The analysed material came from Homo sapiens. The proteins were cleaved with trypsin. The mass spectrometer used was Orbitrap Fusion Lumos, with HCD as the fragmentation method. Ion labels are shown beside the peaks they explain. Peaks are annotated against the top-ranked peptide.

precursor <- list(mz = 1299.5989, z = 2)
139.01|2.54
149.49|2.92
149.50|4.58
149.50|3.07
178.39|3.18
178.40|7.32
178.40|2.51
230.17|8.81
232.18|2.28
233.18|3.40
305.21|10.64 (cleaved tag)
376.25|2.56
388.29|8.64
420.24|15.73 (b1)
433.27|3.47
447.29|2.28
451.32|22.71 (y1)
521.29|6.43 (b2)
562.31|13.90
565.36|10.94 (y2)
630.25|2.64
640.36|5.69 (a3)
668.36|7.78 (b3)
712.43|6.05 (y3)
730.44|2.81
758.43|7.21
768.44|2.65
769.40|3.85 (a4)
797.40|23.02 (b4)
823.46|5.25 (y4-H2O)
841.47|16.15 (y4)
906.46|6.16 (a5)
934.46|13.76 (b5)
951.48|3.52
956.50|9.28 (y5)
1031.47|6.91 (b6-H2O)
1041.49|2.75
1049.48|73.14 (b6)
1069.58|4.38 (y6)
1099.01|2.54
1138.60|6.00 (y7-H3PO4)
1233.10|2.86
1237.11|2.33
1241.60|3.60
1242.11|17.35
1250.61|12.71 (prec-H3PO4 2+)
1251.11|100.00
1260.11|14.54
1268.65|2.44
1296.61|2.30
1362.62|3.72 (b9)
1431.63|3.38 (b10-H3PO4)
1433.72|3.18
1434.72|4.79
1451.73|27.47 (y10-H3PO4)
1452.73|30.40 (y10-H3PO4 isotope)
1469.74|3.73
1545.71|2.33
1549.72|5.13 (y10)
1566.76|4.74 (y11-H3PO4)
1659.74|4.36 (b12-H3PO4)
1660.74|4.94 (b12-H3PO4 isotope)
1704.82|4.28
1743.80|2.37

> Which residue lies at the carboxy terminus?
Lysine (K)

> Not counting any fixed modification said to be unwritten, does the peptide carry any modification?
Yes, the peptide bears a TMTpro tag on the N-terminus, phosphorylation on S10 and a TMTpro tag on K16.

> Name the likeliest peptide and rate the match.
(tmtpro)-DTFEHDPSES(ph)IDEFNK(tmtpro) (0.98)

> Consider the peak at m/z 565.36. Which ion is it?
m/z 565.36 is identified as y2, representing the last 2 residues (NK), charge 1+.